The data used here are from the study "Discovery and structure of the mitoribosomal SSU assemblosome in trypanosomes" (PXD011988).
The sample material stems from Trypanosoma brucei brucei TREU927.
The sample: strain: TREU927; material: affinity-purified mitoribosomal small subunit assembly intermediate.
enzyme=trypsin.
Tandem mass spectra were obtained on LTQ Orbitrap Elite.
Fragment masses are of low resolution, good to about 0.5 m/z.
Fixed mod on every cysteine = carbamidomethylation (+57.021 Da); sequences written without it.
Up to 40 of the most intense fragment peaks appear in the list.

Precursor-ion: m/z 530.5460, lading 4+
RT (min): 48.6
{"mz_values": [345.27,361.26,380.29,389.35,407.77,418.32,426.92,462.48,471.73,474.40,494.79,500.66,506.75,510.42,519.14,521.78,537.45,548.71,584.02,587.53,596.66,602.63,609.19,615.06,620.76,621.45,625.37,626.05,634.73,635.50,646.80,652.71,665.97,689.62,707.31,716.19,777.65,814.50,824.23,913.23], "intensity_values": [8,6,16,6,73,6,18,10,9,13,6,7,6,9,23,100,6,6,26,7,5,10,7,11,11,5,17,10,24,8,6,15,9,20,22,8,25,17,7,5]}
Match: ADKPKLEELAATYSQLTLK [90%]
Chemical formula: C95H159N23O31 | Precursor error: -1.1 ppm | Share of listed intensity explained: 22% | Bonds covered: 6 of 18 | Observed mass: 2118.155 Da
Identified fragments:
345.27  y6²⁺
361.26  y3
426.92  y7²⁺
474.40  y4
584.02  b11²⁺
602.63  y5
634.73  b12²⁺
689.62  y6
716.19  b13²⁺